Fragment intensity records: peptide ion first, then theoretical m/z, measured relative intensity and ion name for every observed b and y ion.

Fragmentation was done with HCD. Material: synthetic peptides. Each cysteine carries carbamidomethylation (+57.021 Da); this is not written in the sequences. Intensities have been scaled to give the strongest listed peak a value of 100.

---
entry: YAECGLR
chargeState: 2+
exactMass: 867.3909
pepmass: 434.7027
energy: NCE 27
Mz: [175.119, 235.108, 253.131, 288.203, 317.652, 345.224, 353.171, 364.150, 505.255, 524.181, 634.298, 705.335]
i: [7, 37, 1, 2, 2, 14, 2, 4, 34, 1, 100, 69]
ann: ["y1", "b2", "y4 2+", "y2", "y5 2+", "y3", "y6 2+", "b3", "y4", "b4", "y5", "y6"]

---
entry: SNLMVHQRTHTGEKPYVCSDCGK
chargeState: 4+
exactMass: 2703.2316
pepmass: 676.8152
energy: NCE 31
Mz: [147.113, 202.082, 204.134, 315.166, 364.165, 446.207, 543.223, 566.224, 602.804, 627.313, 632.289, 653.328, 660.335, 674.976, 720.662, 726.255, 753.685, 781.032, 797.365, 810.407, 825.323, 835.060, 1085.439]
i: [20, 100, 31, 59, 56, 14, 30, 17, 10, 31, 9, 12, 16, 27, 83, 60, 57, 20, 86, 21, 36, 47, 39]
ann: ["y1", "b2", "y2", "b3", "y3", "b4", "y9 2+", "y5", "b10 2+", "b16 3+", "y16 3+", "b11 2+", "b17 3+", "y17 3+", "y18 3+", "y6", "y19 3+", "b20 3+", "y20 3+", "b14 2+", "y7", "y21 3+", "y9"]

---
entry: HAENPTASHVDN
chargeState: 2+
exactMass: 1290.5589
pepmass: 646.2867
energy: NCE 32
Mz: [133.061, 209.103, 338.146, 452.189, 473.212, 484.215, 522.747, 571.247, 580.260, 721.326, 808.358, 840.385, 1083.470]
i: [14, 100, 32, 51, 79, 29, 33, 26, 64, 25, 77, 51, 18]
ann: ["y1", "b2", "b3", "b4", "b9 2+", "y4", "b10 2+", "y5", "b11 2+", "b7", "b8", "y8", "y10"]

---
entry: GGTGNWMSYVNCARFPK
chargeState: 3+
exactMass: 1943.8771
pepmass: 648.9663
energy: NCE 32
Mz: [115.050, 147.113, 216.098, 244.166, 387.162, 389.705, 391.234, 446.727, 496.261, 547.335, 573.242, 577.792, 618.372, 621.308, 686.829, 778.403, 779.868, 836.890, 865.401, 892.446, 991.514, 1154.578, 1241.609, 1372.650]
i: [6, 29, 13, 38, 6, 6, 10, 17, 16, 9, 3, 20, 19, 88, 100, 30, 54, 18, 40, 66, 30, 11, 25, 8]
ann: ["b2", "y1", "b3", "y2", "b5", "y6 2+", "y3", "y7 2+", "y8 2+", "y4", "b6", "y9 2+", "y5", "y10 2+", "y11 2+", "y6", "y12 2+", "y13 2+", "y14 2+", "y7", "y8", "y9", "y10", "y11"]

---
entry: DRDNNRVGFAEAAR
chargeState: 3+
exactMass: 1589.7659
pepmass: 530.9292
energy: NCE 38
Mz: [175.119, 246.156, 272.135, 308.128, 317.193, 386.178, 387.162, 446.236, 464.223, 488.770, 501.205, 517.273, 537.757, 545.791, 573.276, 602.813, 615.248, 637.797, 660.326, 664.341, 673.316, 708.834, 721.363, 820.431]
i: [100, 6, 28, 2, 35, 16, 44, 20, 3, 4, 7, 32, 9, 9, 12, 77, 6, 48, 43, 17, 14, 8, 49, 21]
ann: ["y1", "y2", "b2", "b5 2+", "y3", "b6 2+", "b3", "y4", "b8 2+", "y9 2+", "b4", "y5", "b9 2+", "y10 2+", "b10 2+", "y11 2+", "b5", "b11 2+", "y12 2+", "y6", "b12 2+", "b13 2+", "y7", "y8"]

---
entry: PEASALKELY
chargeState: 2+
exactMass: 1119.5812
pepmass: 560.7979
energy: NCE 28
Mz: [182.081, 227.103, 295.165, 298.140, 349.198, 385.172, 413.719, 424.208, 447.750, 456.209, 470.261, 552.303, 569.293, 665.387, 697.388, 736.424, 823.456, 826.430, 894.493, 939.515, 1023.536]
i: [40, 100, 25, 41, 2, 12, 37, 3, 2, 12, 67, 37, 38, 18, 13, 15, 26, 29, 75, 28, 30]
ann: ["y1", "b2", "y2", "b3", "b7 2+", "b4", "b8 2+", "y3", "y8 2+", "b5", "b9 2+", "y4", "b6", "y5", "b7", "y6", "y7", "b8", "y8", "b9", "y9"]

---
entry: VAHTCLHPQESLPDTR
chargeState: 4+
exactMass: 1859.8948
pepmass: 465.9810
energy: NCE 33
Mz: [171.113, 175.119, 244.627, 276.167, 308.172, 348.840, 391.194, 391.854, 409.219, 410.200, 420.865, 458.727, 488.246, 522.756, 564.270, 569.250, 587.277, 601.330, 630.793, 682.334, 688.362, 817.405, 819.393, 1044.504, 1260.579]
i: [4, 8, 57, 100, 11, 1, 23, 1, 2, 6, 1, 1, 69, 16, 1, 3, 24, 1, 20, 5, 1, 1, 14, 1, 1]
ann: ["b2", "y1", "y4 2+", "y2", "b3", "b9 3+", "y3", "b10 3+", "b4", "b7 2+", "b11 3+", "b8 2+", "y4", "b9 2+", "y14 3+", "b5", "b10 2+", "y5", "b11 2+", "b6", "y6", "y7", "b7", "b9", "b11"]